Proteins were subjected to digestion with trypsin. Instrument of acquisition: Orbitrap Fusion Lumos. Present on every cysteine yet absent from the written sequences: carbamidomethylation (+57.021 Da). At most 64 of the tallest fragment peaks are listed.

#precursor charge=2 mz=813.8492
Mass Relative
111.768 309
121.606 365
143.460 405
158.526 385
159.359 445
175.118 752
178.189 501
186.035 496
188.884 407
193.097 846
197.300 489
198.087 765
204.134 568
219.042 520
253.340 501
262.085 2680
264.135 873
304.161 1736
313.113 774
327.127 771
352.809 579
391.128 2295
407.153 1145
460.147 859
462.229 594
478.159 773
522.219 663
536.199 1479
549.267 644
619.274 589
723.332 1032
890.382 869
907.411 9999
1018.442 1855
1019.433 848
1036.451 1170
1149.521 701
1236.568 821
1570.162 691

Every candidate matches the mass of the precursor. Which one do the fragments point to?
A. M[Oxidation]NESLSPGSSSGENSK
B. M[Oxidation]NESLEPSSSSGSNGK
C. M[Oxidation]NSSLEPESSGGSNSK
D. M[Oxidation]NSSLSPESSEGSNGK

Answer: B (M[Oxidation]NESLEPSSSSGSNGK). Matched b and y ions stand at 6 for A, 9 for B, 3 for C and 3 for D.

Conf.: near certain, 99%
Fragment ions:
198.087 → b2-CH4SO
204.134 → y2
262.085 → b2
327.127 → b3-CH4SO
391.128 → b3
460.147 → b4-H2O
462.229 → y5
478.159 → b4
549.267 → y6
890.382 → y10-NH3
907.411 → y10
1018.442 → y11-H2O
1019.433 → y11-NH3
1036.451 → y11
1236.568 → y13